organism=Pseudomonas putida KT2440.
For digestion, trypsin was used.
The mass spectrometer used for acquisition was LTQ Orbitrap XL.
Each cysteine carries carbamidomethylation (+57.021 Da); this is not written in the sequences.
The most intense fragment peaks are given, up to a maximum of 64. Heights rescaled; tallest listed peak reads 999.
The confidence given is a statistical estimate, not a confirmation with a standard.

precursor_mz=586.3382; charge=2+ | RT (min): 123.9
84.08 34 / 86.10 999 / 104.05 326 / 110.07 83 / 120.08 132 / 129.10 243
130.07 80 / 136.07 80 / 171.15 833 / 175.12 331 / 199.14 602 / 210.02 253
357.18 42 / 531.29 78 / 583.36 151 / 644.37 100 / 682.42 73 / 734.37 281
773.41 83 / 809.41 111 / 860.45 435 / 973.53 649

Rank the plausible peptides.
VVLSELQVER (99%)

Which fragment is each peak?
  86.10 L/I immonium
  171.15 a2
  175.12 y1
  199.14 b2
  357.18 internal QVE
  531.29 y4
  644.37 y5
  773.41 y6
  860.45 y7
  973.53 y8

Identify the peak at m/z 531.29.
Ion: y4. m/z: 531.29. Corresponds to the last 4 residues (QVER), charge 1+.

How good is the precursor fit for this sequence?
Calculation gives m/z 586.3377, hence an error of +0.9 ppm.

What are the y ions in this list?
y1, y4, y5, y6, y7 and y8.

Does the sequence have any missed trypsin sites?
Zero.